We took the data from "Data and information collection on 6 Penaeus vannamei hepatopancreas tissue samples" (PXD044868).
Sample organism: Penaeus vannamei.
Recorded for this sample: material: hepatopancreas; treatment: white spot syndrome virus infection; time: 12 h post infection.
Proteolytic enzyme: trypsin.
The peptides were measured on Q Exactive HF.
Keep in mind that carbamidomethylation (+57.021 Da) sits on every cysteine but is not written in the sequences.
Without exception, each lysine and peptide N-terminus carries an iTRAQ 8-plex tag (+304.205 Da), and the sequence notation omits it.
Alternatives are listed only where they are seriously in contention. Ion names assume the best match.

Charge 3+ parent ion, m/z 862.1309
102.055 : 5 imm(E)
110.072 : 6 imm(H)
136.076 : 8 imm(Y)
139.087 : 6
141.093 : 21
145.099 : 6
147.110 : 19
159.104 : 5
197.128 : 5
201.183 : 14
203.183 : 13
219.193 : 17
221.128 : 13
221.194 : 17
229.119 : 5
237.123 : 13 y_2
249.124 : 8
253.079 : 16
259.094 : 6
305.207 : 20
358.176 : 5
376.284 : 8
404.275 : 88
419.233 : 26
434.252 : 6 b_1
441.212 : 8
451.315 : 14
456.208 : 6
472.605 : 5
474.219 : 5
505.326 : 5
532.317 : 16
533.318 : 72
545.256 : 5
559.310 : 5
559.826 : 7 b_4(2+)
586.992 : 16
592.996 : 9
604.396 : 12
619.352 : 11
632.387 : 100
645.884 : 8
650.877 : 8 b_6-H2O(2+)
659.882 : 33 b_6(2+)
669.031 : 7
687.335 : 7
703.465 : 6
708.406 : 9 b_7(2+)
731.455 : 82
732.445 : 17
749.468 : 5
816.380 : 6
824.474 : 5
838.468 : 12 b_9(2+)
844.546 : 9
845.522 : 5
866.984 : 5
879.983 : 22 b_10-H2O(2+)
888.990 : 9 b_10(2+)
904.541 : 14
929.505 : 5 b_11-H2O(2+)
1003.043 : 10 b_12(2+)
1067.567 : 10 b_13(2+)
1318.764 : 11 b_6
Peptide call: EHKDSLPPYTVEELTFA
Confidence: 0.99
Not ruled out: none found
Formula: C104[13C]14H182N26[15N]2O36; Monoisotopic mass: 2583.3682 Da; Precursor neutral mass: 2583.371 Da; Cleavage: one end was not made by the enzyme